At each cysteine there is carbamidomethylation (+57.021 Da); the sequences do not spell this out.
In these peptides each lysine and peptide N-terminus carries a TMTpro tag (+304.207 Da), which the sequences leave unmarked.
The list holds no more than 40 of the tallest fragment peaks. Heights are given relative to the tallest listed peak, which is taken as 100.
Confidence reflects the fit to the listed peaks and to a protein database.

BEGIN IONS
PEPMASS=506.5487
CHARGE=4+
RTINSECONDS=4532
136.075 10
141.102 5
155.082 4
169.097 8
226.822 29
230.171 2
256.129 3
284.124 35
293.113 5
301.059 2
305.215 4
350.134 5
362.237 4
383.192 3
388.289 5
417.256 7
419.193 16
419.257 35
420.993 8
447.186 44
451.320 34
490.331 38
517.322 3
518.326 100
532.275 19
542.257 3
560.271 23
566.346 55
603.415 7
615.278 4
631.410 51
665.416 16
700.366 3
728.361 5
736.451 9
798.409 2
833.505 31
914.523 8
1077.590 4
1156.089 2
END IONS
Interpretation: GGVIPGEYIPAVDK - near certain
Modified residues: only the fixed ones; Elemental formula: C81[13C]14H153N17[15N]4O26; Backbone bonds with an ion: 11 of 13; Neutral mass: 2022.166 Da
Fragment assignments: 136.075 [immonium Y] | 141.102 [internal-PA-CO] | 155.082 [internal-PG] | 169.097 [internal-PA] | 284.124 [internal-PGE] | 293.113 [internal-EY] | 305.215 [whole tag] | 350.134 [internal-GEY] | 362.237 [b1] | 383.192 [internal-PAVD] | 417.256 [y5²⁺] | 419.257 [b2] | 447.186 [internal-PGEY] | 451.320 [y1] | 490.331 [a3] | 518.326 [b3] | 560.271 [internal-PGEYI] | 566.346 [y2] | 603.415 [a4] | 631.410 [b4] | 665.416 [y3] | 736.451 [y4] | 833.505 [y5] | 914.523 [b7] | 1077.590 [b8]

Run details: The digest was prepared with trypsin. Mass spectrometer: Orbitrap Fusion Lumos.